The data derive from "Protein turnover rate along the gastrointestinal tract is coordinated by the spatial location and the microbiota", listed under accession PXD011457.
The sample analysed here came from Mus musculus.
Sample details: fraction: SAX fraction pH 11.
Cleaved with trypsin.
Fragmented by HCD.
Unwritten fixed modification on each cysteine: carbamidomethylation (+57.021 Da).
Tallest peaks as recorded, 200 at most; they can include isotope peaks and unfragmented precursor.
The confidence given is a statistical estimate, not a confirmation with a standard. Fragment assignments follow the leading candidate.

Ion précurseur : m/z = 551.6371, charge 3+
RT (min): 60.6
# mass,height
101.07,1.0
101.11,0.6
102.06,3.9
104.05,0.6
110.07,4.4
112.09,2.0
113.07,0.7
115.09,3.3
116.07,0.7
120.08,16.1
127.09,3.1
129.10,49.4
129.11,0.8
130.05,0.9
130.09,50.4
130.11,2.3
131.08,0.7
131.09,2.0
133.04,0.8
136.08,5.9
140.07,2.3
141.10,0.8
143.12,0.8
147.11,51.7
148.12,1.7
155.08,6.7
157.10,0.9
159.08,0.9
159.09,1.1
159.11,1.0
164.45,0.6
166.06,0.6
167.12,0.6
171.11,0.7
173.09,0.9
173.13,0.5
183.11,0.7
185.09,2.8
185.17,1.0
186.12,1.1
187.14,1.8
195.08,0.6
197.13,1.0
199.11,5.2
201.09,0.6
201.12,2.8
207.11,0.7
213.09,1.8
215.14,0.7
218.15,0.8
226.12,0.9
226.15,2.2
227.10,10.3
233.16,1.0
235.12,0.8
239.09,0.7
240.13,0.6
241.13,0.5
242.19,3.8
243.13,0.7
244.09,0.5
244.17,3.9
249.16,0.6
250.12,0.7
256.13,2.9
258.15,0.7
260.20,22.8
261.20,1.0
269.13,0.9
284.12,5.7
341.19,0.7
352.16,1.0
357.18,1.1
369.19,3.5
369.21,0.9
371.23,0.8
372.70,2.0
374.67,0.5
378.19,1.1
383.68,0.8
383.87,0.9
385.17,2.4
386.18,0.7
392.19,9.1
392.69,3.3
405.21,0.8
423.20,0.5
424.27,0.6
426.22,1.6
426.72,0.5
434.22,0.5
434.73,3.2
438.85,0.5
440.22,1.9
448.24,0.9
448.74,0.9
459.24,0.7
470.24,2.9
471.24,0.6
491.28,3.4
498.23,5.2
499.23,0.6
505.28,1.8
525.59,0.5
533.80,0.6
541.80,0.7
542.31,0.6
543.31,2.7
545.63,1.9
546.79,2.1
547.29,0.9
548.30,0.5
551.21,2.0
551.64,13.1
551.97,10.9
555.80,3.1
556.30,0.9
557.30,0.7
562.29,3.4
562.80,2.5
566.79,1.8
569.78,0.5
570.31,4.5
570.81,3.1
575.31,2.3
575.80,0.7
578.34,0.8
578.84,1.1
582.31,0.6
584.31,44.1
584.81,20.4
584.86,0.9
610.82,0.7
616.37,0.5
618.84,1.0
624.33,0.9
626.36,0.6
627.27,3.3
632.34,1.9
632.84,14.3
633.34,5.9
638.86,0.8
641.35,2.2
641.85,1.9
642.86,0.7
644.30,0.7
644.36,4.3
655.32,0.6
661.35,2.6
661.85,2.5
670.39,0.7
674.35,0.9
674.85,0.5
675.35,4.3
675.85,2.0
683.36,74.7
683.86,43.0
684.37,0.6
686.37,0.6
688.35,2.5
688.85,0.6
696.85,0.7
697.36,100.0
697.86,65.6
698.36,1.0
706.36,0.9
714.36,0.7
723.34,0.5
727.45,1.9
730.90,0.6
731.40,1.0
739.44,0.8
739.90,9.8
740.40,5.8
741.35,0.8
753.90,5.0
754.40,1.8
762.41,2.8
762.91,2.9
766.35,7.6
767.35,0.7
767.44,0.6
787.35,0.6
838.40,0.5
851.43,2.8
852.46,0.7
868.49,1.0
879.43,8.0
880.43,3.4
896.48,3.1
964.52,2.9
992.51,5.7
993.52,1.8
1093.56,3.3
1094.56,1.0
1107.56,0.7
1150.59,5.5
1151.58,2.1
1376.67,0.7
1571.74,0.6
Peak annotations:
y1: 147.11
y2: 260.20
y5: 543.31
y6: 644.36
y10(2+): 578.34
y11(2+): 642.86
b2: 213.09
b3: 369.19
b4: 498.23
b5: 627.27
b6(2+): 392.19
b7(2+): 448.74
b8(2+): 505.28
b9(2+): 555.80
b10(2+): 584.31
b11(2+): 632.84
b12(2+): 697.36
b13(2+): 753.90
y1-H2O: 129.10
y1-NH3: 130.09
y2-H2O: 242.19
y3-H2O: 371.23
y6-H2O: 626.36
y7-H2O: 739.44
b2-H2O: 195.08
b3-NH3: 352.16
b6-NH3: 766.35
b6-NH3(2+): 383.68
b7-NH3: 879.43
b7-NH3(2+): 440.22
b8-NH3: 992.51
b9-NH3: 1093.56
b9-H2O(2+): 546.79
b9-NH3(2+): 547.29
b10-NH3: 1150.59
b10-H2O(2+): 575.31
b12-NH3: 1376.67
b12-H2O(2+): 688.35
a2: 185.09
a3: 341.19
a4: 470.24
prec-H2O(3+): 545.63
prec(3+): 551.64
internal GP-CO: 127.09
internal TG-CO: 131.08
internal GP: 155.08
internal TG: 159.08
internal IT-CO: 187.14
internal IT-H2O: 197.13
internal PE-CO: 199.11
internal IT: 215.14
internal PE: 227.10
internal EI: 243.13
internal TGP: 256.13
internal GPE: 284.12
internal ITGP: 369.21
internal TGPE: 385.17
imm(Q): 101.07
imm(K): 101.11
imm(E): 102.06
imm(R-NH3): 112.09
y1-NH3 iso1: 131.09
y1 iso1: 148.12
y2 iso1: 261.20
internal TGPE iso1: 386.18
b6(2+) iso1: 392.69
a4 iso1: 471.24
b4 iso1: 499.23
prec(3+) iso1: 551.97
b9(2+) iso1: 556.30
b10-H2O(2+) iso1: 575.80
y10(2+) iso1: 578.84
b10(2+) iso1: 584.81
b11(2+) iso1: 633.34
b12-H2O(2+) iso1: 688.85
b12(2+) iso1: 697.86
b12(2+) iso2: 698.36
b13(2+) iso1: 754.40
b6-NH3 iso1: 767.35
b7-NH3 iso1: 880.43
b8-NH3 iso1: 993.52
b9-NH3 iso1: 1094.56
b10-NH3 iso1: 1151.58
Proposed sequence: (pyro)-QTREERIITGPEIK [0.99]
Modifications: cyclisation to pyroglutamate on the N-terminus
Formula: C71H121N21O24
Calculated monoisotopic mass: 1651.8893 Da
Matched intensity: 68%
Cleavages seen: 12 of 13
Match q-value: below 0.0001
From protein: Periostin (Postn, Q62009)
Location: 750-763
Taxon: Mus musculus
Precursor neutral mass: 1651.889 Da
Order not fixed by the main ion series: Q1-T2